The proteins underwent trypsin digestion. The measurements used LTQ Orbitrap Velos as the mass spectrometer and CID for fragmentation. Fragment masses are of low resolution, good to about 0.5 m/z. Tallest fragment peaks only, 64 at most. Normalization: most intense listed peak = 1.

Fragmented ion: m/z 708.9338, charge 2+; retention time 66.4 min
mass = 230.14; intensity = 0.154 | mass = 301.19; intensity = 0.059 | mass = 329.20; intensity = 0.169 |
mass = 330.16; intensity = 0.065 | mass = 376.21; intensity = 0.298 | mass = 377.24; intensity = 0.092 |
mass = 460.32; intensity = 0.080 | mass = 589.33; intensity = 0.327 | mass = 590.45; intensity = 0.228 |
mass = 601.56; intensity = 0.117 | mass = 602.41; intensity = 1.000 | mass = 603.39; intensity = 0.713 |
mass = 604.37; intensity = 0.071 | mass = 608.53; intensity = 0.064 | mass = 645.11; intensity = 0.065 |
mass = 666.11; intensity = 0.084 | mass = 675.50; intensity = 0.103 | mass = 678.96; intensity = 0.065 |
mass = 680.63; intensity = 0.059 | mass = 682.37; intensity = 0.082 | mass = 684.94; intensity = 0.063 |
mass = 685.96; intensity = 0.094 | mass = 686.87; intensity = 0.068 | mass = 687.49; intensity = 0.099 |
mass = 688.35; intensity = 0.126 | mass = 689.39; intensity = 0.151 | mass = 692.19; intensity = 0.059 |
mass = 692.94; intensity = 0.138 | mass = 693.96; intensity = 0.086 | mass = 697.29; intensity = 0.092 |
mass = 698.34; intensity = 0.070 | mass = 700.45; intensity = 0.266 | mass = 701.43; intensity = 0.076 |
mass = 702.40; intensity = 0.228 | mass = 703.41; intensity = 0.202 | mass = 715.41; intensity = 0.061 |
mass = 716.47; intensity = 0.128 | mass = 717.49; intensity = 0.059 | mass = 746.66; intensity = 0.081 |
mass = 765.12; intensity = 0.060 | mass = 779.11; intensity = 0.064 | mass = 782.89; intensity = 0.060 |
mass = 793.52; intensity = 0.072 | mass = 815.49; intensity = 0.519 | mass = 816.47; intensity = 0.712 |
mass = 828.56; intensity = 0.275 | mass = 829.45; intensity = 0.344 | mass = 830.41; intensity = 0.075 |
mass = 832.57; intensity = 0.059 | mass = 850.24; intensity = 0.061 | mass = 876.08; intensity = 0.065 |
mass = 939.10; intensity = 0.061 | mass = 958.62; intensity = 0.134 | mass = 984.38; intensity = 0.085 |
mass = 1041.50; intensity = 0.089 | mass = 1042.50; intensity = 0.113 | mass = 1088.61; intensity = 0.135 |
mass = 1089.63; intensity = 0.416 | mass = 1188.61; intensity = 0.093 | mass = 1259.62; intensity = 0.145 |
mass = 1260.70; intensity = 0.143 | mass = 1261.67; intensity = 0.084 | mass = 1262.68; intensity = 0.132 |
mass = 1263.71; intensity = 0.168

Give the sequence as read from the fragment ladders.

Since the precursor at m/z 708.9338 has charge 2+, its neutral mass is 1415.853 Da.

The y ions, taken from the C-terminus, build up from water plus a proton (19.018):
y1 376.21: +357.19 = K(+229.16)
y3 602.41: +226.20 = a gap (could be E + P, or L/I + L/I, in either order)
y4 715.41: +113.00 = L/I
y5 828.56: +113.15 = L/I
y7 1088.61: +260.05 = a gap (could be E + M, or F + L/I, or L/I + M(+15.99), or P + Y, in either order)
What remains between the final y ion and the whole peptide (MH+)? 328.25 = V with the terminal +229.16

b series, N-terminal residue first, counted from a proton (1.007):
b1 329.20: +328.19 = V with the terminal +229.16
b2 460.32: +131.12 = M
b3 589.33: +129.01 = E
b4 702.40: +113.07 = L/I
b5 815.49: +113.09 = L/I
b7 1041.50: +226.01 = a gap (could be E + P, or L/I + L/I, in either order)
Step from the final b ion to the whole peptide (MH+ - H2O): 357.35 = K(+229.16)

Result: [TMT6plex]-VMELL(226.01 Da)K[TMT6plex], incomplete where a mass is shown. L = Leu or Ile.

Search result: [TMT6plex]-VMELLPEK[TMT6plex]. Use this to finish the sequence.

Gap 226.01 -> PE (226.095)
Peptide mass: 1415.846 Da (calculated).

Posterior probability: 99%
Peaks accounted for: a1 301.19 | b1 329.20 | y1 376.21 | y1 M+1 377.24 | b2 460.32 | b3 589.33 | y3 602.41 | b4 702.40 | y4 715.41 | b5 815.49 | y5 828.56 | b7 1041.50 | y7 1088.61